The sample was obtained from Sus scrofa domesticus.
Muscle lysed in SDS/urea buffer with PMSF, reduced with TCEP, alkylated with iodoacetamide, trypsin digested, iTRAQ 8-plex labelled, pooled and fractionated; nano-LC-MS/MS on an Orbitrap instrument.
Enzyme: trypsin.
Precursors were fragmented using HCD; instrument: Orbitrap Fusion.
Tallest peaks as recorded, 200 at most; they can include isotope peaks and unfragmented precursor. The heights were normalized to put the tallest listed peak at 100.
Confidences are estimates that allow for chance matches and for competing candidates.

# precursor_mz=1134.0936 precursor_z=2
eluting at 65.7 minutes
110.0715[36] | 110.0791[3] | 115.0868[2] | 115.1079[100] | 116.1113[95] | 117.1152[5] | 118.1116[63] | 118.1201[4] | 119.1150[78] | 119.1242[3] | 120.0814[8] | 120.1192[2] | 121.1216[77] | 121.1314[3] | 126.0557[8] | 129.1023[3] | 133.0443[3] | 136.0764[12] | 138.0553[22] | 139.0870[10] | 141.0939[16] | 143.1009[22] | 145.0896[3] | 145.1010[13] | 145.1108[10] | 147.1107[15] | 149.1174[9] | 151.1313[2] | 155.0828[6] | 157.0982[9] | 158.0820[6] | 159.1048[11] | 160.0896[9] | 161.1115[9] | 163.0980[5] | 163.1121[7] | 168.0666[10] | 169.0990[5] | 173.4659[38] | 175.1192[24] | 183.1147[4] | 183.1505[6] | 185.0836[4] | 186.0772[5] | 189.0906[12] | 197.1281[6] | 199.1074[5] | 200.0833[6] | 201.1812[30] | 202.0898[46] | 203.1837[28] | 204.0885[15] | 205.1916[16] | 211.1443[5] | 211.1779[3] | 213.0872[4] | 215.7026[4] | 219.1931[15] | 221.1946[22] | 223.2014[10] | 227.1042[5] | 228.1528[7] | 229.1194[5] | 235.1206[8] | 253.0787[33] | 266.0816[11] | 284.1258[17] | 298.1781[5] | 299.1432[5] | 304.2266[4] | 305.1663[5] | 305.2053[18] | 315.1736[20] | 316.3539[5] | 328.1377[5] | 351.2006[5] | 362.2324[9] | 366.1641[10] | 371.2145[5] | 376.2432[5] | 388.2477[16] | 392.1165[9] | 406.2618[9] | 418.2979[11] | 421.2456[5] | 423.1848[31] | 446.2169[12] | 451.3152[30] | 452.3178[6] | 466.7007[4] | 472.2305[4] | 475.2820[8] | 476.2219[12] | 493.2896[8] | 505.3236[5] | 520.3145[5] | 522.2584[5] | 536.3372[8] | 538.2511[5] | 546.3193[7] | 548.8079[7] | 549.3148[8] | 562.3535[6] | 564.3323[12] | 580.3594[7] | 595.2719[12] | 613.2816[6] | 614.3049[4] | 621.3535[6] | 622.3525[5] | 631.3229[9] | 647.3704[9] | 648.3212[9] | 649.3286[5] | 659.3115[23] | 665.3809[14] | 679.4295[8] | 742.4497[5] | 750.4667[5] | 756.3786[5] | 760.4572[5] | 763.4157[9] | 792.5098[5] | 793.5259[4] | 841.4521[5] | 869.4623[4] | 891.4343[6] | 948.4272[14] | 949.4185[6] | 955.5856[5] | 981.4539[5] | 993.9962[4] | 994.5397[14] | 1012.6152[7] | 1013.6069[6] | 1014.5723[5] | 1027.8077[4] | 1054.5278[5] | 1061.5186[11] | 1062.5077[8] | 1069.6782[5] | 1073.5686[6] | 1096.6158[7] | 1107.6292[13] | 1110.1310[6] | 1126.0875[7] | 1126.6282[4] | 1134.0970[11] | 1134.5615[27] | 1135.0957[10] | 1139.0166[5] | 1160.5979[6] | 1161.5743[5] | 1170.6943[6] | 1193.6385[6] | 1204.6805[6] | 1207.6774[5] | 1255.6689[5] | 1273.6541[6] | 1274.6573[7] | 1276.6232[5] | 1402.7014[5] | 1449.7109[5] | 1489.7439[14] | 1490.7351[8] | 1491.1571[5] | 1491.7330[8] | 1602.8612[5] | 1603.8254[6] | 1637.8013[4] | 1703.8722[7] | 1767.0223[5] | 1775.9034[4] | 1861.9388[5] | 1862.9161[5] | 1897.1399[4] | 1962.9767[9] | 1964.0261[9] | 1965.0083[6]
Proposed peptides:
  [+304.2054]-TSATISELVIGNEYYFR (prob. 99%)
Formula: C96[13C]7H159N24[15N]O32
Precursor error: -2.7 ppm
Matched intensity: 36%
Cleavages seen: 12 of 16
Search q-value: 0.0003
Order not fixed by the main ion series: G11-E13, Y14-F16
Assigned peaks: 175.1192 -> y1, 648.3212 -> y4, 948.4272 -> y7, 1061.5186 -> y8, 1160.5979 -> y9, 1273.6541 -> y10, 1402.7014 -> y11, 1489.7439 -> y12, 1703.8722 -> y14, 1861.9388 -> y16, 406.2618 -> b1, 493.2896 -> b2, 564.3323 -> b3, 665.3809 -> b4, 994.5397 -> b7, 1107.6292 -> b8, 305.1663 -> y2-NH3, 522.2584 -> y8-H2O^2, 1255.6689 -> y10-H2O, 475.2820 -> b2-H2O, 546.3193 -> b3-H2O, 647.3704 -> b4-H2O, 760.4572 -> b5-H2O, 1602.8612 -> b13-NH3, 536.3372 -> a3, 1134.0970 -> p^2, 136.0764 -> immonium Y, 115.1079 -> reporter, 116.1113 -> reporter, 117.1152 -> reporter, 118.1116 -> reporter, 118.1201 -> reporter, 119.1150 -> reporter, 120.1192 -> reporter, 121.1216 -> reporter, 649.3286 -> y4+i, 1274.6573 -> y10+i, 1490.7351 -> y12+i, 1491.7330 -> y12+2i